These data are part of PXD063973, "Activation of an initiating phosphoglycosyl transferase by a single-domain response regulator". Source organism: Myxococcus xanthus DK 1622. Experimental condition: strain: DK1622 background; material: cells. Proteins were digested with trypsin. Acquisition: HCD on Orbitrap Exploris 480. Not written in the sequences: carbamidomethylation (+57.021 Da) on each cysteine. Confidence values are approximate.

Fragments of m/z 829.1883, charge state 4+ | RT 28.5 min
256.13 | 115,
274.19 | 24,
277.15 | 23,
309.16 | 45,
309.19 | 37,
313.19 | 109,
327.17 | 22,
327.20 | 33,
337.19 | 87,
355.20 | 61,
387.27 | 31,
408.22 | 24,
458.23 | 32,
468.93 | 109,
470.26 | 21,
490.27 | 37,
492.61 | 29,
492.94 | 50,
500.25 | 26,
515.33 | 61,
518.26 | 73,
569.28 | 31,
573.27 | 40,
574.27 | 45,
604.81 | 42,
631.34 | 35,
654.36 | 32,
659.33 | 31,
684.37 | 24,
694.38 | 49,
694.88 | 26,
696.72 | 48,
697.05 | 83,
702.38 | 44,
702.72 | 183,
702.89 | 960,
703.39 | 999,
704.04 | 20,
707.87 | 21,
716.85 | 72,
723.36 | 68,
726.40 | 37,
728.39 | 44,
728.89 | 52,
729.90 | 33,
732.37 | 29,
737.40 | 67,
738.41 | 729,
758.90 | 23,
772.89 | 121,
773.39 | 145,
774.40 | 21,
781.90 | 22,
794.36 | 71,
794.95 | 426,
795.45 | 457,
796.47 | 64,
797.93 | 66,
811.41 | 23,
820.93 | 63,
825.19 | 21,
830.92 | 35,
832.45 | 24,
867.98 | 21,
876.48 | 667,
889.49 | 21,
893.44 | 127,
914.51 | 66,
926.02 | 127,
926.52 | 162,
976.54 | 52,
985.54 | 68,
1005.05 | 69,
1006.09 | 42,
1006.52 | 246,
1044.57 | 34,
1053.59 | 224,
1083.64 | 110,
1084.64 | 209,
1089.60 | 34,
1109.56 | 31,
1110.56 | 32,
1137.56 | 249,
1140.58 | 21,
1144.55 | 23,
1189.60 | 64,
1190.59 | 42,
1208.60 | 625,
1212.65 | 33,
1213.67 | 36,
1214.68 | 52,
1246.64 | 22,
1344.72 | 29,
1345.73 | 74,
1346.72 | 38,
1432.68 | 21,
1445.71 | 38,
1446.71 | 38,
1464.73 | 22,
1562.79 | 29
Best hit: VLEAEHDVLMAPGTVYIAPSGSHLLVRPEGR
Match probability: 0.90
Formula: C147H237N41O44S
Theoretical neutral mass: 3312.7289 Da
Error: -1.4 ppm
Intensity explained: 76%
Bond coverage: 14 of 30
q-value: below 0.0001
Measured neutral mass: 3312.724 Da
Annotation:
458.23,y4
654.36,y12++
702.89,y13++
468.93,y13+++
738.41,y14++
492.61,y14+++
794.95,y15++
876.48,y16++
926.02,y17++
976.54,y18++
1005.05,y19++
1053.59,y20++
702.72,y20+++
726.40,y21+++
794.36,b7
893.44,b8
1006.52,b9
1137.56,b10
569.28,b10++
1208.60,b11
604.81,b11++
732.37,b14++
1562.79,b15
781.90,b15++
694.38,y13-NH3++
729.90,y14-NH3++
867.98,y16-NH3++
1044.57,y20-H2O++
1190.59,b11-H2O
1445.71,b14-H2O
723.36,b14-H2O++
772.89,b15-H2O++
1110.56,b22-H2O++
256.13,PGT internal
277.15,YI internal
327.17,APGT internal
355.20,PGTV internal
518.26,PGTVY internal
631.34,PGTVYI internal
492.94,y14+++ 13C
703.39,y13++ 13C
773.39,b15-H2O++ 13C
795.45,y15++ 13C
926.52,y17++ 13C
1446.71,b14-H2O 13C